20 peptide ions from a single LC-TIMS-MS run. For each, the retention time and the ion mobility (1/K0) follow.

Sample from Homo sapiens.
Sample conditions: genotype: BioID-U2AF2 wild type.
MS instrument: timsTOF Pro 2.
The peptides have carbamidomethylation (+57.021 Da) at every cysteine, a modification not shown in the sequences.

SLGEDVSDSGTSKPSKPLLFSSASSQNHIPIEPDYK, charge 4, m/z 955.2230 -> 1/K0 1.181, RT 66.9 min
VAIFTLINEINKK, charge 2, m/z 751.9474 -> 1/K0 1.094, RT 82.1 min
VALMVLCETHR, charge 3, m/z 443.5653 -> 1/K0 0.800, RT 57.2 min
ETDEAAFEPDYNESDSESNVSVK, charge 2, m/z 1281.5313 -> 1/K0 1.299, RT 59.2 min
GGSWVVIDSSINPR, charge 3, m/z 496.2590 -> 1/K0 0.846, RT 70.2 min
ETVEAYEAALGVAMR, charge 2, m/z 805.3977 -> 1/K0 1.047, RT 77.8 min
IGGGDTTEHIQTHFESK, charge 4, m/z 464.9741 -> 1/K0 0.810, RT 38.0 min
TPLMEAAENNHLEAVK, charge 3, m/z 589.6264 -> 1/K0 0.924, RT 55.5 min
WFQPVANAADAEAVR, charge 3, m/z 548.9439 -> 1/K0 0.847, RT 66.4 min
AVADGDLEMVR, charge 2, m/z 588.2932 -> 1/K0 0.929, RT 54.2 min
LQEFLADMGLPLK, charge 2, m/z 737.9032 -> 1/K0 1.039, RT 90.1 min
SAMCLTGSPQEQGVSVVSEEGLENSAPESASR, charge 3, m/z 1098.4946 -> 1/K0 1.142, RT 71.9 min
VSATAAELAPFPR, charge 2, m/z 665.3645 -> 1/K0 1.030, RT 63.3 min
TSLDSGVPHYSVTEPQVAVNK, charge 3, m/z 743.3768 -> 1/K0 0.955, RT 60.7 min
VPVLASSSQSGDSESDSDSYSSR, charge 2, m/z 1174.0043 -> 1/K0 1.253, RT 47.2 min
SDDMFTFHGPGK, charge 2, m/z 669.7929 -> 1/K0 0.988, RT 55.2 min
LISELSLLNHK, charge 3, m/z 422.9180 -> 1/K0 0.793, RT 63.6 min
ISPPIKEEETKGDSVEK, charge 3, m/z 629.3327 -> 1/K0 0.960, RT 35.2 min
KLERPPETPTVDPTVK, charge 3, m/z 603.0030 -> 1/K0 0.929, RT 42.3 min
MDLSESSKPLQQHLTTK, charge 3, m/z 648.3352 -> 1/K0 0.924, RT 49.0 min